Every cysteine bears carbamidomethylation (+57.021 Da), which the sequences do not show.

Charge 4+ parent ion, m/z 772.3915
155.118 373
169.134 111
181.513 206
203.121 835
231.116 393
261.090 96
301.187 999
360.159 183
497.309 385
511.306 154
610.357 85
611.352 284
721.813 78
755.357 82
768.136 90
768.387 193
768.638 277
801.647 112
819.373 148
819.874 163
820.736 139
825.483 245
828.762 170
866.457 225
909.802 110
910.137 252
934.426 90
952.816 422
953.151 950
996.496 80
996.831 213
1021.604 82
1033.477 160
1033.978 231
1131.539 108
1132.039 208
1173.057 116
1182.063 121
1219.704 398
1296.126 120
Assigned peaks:
y3 301.187
y5 497.309
y6 611.352
y8 825.483
y10 1021.604
y10^2 511.306
y12 1219.704
y12^2 610.357
y26^3 909.802
y27^3 952.816
y28^3 996.496
b2 231.116
b3 360.159
b17^2 934.426
b19^2 1033.477
b21^2 1131.539
b22^2 1182.063
b22-18^2 1173.057
a2 203.121
prec-17^4 768.136
int(ME) 261.090
prec-17^4 M+1 768.387
prec-17^4 M+2 768.638
y26^3 M+1 910.137
y27^3 M+1 953.151
y28^3 M+1 996.831
b19^2 M+1 1033.978
b21^2 M+1 1132.039
Potential peptides: {"VMEMLSNAHTDTFGHPVPTPVTLNPVPGK": 0.90}
Monoisotopic mass: 3085.5365 Da; Matched intensity: 80%; Bonds covered: 10 of 28; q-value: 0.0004; Measured neutral mass: 3085.537 Da; Stretches of unproven order: M4-V17, P18-T19, P20-V21, P25-V26, P27-K29

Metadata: The biological source of the sample is Chlamydomonas reinhardtii. Experimental condition: strain: CC-4422 (dhc1b-3, mt+); genotype: dhc1b-3 temperature-sensitive dynein-2 heavy chain mutant; material: cilia; treatment: 34 °C for 10 hours, in situ DSSO cross-linking; medium: Tris-acetate-phosphate (TAP); extract: DSSO cross-linked peptides, size exclusion chromatography fraction; fraction: SEC A4. Protein cleavage by trypsin. The peptides were measured on Orbitrap Eclipse.